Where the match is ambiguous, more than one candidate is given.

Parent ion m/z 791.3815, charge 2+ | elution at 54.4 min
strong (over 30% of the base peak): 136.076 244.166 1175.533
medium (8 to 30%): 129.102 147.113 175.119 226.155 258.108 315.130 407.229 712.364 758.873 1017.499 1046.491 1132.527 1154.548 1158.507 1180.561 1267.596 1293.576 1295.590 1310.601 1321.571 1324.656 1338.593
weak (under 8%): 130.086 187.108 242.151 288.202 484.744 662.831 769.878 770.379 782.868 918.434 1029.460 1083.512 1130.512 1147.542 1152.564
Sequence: (+43.01)-DVGLADRFEEYPK
Confidence in the match: high, 99%
Elemental formula: C70H104N18O24 | Monoisotopic mass: 1580.7471 Da | Mass error: +0.9 ppm | Bonds covered: 11 of 12 | Organism: Homo sapiens | Residues the ladder does not order: F8-E9
Peak annotations: 147.113 [y1+ +K], 244.166 [y2+ +P], 407.229 [y3+ +Y], 484.744 [y7++], 1083.512 [y8+ +D], 1154.548 [y9+ +A], 1324.656 [y11+ +GL], 662.831 [y11++], 712.364 [y12++ +V], 258.108 [b2+ +(+43.01)-DV], 315.130 [b3+ +G], 770.379 [b7+], 1046.491 [b9+ +FE], 1175.533 [b10+ +E], 1338.593 [b11+ +Y], 129.102 [y1-H2O+], 130.086 [y1-NH3+], 226.155 [y2-H2O+], 1029.460 [b9-NH3+], 1158.507 [b10-NH3+], 1321.571 [b11-NH3+], 1147.542 [a10+], 1310.601 [a11+], 782.868 [parent-NH3++], 242.151 [internal GLA], 136.076 [imm Y]

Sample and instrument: Source organism: Homo sapiens. The peptides come from proteins digested with trypsin. The data were collected using HCD fragmentation.